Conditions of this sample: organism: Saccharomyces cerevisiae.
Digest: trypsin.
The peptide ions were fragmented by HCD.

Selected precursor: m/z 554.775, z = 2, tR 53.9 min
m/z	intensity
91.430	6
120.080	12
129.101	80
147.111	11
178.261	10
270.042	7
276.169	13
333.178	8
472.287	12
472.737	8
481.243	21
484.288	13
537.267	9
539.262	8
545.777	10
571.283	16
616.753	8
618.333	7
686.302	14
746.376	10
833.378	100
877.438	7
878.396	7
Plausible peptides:
#1 FKFDTHGEK | firm
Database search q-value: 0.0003; Neutral mass: 1107.535 Da
Fragment assignments: 833.378: b7+, 129.101: y1-H2O+, 481.243: y8++, 571.283: y5+, 686.302: y6+, 276.169: b2+, 120.080: Imm-F, 147.111: y1+, 545.777: precursor-H2O++, 333.178: y3+